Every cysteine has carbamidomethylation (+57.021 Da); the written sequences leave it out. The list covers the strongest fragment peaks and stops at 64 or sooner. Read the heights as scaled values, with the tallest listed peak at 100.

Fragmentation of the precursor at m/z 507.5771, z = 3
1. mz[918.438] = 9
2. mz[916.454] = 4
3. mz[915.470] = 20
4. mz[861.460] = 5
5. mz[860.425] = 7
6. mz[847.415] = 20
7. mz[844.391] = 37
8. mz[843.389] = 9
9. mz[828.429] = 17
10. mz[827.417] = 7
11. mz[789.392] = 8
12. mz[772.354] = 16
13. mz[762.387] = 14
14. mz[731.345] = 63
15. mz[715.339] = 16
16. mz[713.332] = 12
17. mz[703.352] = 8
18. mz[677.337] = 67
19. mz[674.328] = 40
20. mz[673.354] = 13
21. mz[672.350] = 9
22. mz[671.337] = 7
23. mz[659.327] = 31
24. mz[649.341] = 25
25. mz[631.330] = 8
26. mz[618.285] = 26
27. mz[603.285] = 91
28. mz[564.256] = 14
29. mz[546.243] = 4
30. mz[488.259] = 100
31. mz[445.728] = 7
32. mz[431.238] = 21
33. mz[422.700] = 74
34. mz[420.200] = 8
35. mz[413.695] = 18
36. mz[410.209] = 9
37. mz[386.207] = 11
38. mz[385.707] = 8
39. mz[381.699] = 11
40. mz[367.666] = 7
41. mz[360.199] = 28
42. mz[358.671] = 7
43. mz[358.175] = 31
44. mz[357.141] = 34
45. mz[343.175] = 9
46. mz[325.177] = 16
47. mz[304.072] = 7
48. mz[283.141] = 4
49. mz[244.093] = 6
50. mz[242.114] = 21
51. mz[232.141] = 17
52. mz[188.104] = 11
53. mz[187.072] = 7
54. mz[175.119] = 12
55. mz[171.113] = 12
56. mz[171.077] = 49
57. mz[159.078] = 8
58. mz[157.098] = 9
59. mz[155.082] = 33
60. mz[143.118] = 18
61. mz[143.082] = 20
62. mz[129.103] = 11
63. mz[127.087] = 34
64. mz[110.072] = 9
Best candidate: GPAGHSGLP[Oxidation]GADGAQGR - 0.90
PTMs: oxidation on P9 | Molecular formula: C61H97N23O23 | Calculated mass: 1519.7128 Da | Precursor mass error: -2.2 ppm | Bonds covered: 13 of 16 | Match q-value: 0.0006 | Protein: Collagen type V alpha 3 chain (Col5a3, Q9JLI2) | Protein positions: 1105-1121 | Residues whose order the peaks leave open: G1-P2, A3-G4, S6-G7
Ion assignments:
- 175.119: y1+ +R
- 232.141: y2+ +G
- 360.199: y3+ +Q
- 431.238: y4+ +A
- 488.259: y5+ +G
- 603.285: y6+ +D
- 674.328: y7+ +A
- 731.345: y8+ +G
- 844.391: y9+ +P[Oxidation]
- 422.700: y9++
- 155.082: b2+ +GP
- 283.141: b4+ +AG
- 420.200: b5+ +H
- 564.256: b7+ +SG
- 677.337: b8+ +L
- 847.415: b10+ +P[Oxidation]G
- 918.438: b11+ +A
- 343.175: y3-NH3+
- 713.332: y8-H2O+
- 413.695: y9-H2O++
- 546.243: b7-H2O+
- 659.327: b8-H2O+
- 127.087: a2+
- 649.341: a8+
- 143.082: P[Oxidation]G-CO internal
- 143.118: GL-CO internal
- 159.078: AD-CO internal
- 171.077: P[Oxidation]G internal
- 171.113: GL internal
- 187.072: AD internal
- 242.114: P[Oxidation]GA internal
- 244.093: GAD internal
- 357.141: P[Oxidation]GAD internal
- 110.072: Imm-H

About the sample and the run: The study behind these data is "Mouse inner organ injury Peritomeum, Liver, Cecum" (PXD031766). Organism(s): Mus musculus. Conditions of this sample: strain: C57BL/6J; genotype: wild type; material: peritoneum; site: original labeled patch; treatment: surface matrix labeling with NHS-biotin and distant injury; time: 24 hours post injury; extract: streptavidin pulldown of biotin-labeled matrix. The proteins had been digested by trypsin. Data were collected with HCD fragmentation on Q Exactive HF.